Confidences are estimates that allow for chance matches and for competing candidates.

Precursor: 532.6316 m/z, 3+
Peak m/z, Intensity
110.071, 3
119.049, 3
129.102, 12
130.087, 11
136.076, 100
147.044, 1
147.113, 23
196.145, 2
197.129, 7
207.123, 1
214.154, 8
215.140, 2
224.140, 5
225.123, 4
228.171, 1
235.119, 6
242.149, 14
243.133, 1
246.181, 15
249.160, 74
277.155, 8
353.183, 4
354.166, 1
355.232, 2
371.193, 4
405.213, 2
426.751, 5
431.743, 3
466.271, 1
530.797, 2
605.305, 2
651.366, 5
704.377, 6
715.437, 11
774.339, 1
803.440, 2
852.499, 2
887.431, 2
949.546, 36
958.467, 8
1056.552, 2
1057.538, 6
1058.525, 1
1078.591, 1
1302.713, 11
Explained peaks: y1 at 147.113, y2 at 246.181, y7 at 715.437, y8 at 852.499, y8 2+ at 426.751, y9 at 949.546, y10 at 1078.591, b2 at 277.155, b3 at 405.213, y1-H2O at 129.102, y1-NH3 at 130.087, y2-H2O at 228.171, y9-H2O 2+ at 466.271, y10-H2O 2+ at 530.797, y12-NH3 at 1302.713, y12-H2O 2+ at 651.366, a2 at 249.160, internal-PH-CO at 207.123, internal-IQ-CO at 214.154, internal-LE-CO at 215.140, internal-LE-H2O at 225.123, internal-PH at 235.119, internal-IQ at 242.149, internal-LE at 243.133, internal-QLE-H2O at 353.183, internal-IQL at 355.232, internal-QLE at 371.193, internal-PHGEIA at 605.305, immonium H at 110.071, immonium Y at 136.076
Putative peptide: YIQLEPHGEIAVVK (confidence 0.99)
Formula: C74H118N18O21
Calculated mass: 1594.8719 Da
Mass error: +0.7 ppm
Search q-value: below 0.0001
Source protein: 3-hydroxybutyryl-CoA dehydratase (NVIE_008340, A0A060HPB6)
Protein positions: 6-19
Taxon: Nitrososphaera viennensis
Order not shown by the fragments: Y1-I2, G8-V12

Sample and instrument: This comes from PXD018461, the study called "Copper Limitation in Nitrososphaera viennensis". Material from Nitrososphaera viennensis EN76 was analysed. Sample conditions: strain: EN76; material: cells; treatment: copper limitation (TETA chelator); time: 13 days; extract: TRIzol protein extract. Digestion: trypsin. Mass spectrometer used: Q Exactive Plus. Peaks come from MaxQuant's processed lists, in which most multiply charged fragments are given as 1+.